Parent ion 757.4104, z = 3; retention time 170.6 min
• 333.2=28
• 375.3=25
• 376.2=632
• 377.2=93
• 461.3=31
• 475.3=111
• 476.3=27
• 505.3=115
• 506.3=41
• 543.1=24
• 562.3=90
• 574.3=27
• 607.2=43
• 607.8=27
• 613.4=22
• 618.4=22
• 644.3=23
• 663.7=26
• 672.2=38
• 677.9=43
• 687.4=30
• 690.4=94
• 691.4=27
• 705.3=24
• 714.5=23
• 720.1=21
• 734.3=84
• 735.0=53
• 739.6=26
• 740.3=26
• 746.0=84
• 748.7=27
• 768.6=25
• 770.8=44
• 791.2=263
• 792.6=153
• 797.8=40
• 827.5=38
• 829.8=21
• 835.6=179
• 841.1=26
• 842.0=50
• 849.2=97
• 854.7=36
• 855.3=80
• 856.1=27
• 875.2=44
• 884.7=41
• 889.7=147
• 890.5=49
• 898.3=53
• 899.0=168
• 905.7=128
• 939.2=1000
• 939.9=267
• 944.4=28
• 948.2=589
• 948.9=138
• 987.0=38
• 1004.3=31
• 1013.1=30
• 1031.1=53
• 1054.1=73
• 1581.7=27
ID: GQVEQANQELQELIQSVK(tmt)
Reliability: probable
Modifications: a TMT 6/10/11-plex tag on K18; Calculated mass: 2269.2117 Da; Precursor error: -1.0 ppm; Intensity explained: 55%; Backbone bonds with an ion: 7 of 17; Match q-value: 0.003; From protein: Laminin subunit beta-2 (LAMB2, P55268); Protein positions: 1503-1520; Taxon: Homo sapiens; Precursor neutral mass: 2269.209 Da
Marked peaks: y1 = 376.2 | y2 = 475.3 | y3 = 562.3 | y4 = 690.4 | b8 = 855.3 | b12++ = 677.9 | b13++ = 734.3 | b14++ = 791.2 | b17++ = 948.2 | b16-H2O++ = 889.7 | b17-H2O++ = 939.2 | y1 M+1 = 377.2 | y2 M+1 = 476.3 | y4 M+1 = 691.4 | b8 M+1 = 856.1

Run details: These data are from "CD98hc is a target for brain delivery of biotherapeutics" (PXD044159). Organism of origin: Homo sapiens. The proteins were cleaved with trypsin. Acquisition details: instrument Orbitrap Fusion, fragmentation CID. Low-resolution MS/MS; allow 0.5 m/z on fragment masses.